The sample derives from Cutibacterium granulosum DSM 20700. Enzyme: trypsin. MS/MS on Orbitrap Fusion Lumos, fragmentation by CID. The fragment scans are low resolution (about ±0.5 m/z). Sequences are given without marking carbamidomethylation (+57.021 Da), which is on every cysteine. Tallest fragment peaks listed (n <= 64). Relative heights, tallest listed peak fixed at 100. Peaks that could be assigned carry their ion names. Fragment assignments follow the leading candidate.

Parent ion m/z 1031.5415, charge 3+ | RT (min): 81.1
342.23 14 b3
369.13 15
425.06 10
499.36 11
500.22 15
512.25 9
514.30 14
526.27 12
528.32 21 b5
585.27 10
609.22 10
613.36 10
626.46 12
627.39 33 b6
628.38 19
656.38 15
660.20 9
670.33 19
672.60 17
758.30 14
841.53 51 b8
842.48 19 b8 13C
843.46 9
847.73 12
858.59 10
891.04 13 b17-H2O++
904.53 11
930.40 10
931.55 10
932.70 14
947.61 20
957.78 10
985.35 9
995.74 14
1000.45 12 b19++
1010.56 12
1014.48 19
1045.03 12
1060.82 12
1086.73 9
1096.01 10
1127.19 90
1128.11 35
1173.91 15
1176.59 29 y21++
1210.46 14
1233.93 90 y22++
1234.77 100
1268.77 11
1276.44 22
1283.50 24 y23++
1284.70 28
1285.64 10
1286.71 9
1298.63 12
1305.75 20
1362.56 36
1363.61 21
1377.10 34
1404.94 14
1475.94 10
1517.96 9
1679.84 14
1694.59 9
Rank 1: DILDAVDVPVYVVSEALAEQITGFHVHR (confidence 0.60)
Precursor neutral mass: 3091.603 Da